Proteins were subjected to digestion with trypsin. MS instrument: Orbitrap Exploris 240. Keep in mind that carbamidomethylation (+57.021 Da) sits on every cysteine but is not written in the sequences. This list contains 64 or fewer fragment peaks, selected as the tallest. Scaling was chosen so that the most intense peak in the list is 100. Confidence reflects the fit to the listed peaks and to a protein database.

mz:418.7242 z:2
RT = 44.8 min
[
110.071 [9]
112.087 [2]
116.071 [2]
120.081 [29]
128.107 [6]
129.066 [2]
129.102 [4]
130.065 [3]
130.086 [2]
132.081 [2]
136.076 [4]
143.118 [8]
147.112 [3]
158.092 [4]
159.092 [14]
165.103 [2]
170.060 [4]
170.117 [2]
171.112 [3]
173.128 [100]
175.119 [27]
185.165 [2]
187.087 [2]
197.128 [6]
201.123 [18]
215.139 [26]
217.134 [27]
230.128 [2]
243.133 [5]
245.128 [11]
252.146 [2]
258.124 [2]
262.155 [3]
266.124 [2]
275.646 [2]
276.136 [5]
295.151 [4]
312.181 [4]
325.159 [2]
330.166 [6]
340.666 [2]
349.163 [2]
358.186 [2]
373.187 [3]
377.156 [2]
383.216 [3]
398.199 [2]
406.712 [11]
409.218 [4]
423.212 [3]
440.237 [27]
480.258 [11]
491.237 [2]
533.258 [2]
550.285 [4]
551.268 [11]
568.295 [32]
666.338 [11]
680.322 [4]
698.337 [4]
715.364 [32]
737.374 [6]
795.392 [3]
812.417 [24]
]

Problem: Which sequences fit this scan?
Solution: VAWAFSR (99%)

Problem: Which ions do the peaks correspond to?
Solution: 120.081 [Imm-F], 175.119 [y1], 159.092 [Imm-W], 480.258 [y4], 245.128 [y2-NH3], 666.338 [y5], 143.118 [a2], 737.374 [y6], 158.092 [y1-NH3], 409.218 [y3], 262.155 [y2], 171.112 [b2], 325.159 [y5-NH3²⁺], 112.087 [Imm-R-NH3]

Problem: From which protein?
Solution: Lactoylglutathione lyase (GLO1, A0A5F9DEA1), residues 111 to 117; number of other genes with the same peptide: 1.

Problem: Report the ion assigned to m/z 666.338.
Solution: Peak at m/z 666.338, assigned y5: the last 5 residues (WAFSR), charge 1+.

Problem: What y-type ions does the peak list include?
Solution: y1, y2, y3, y4, y5 and y6.

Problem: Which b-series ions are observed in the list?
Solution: b2.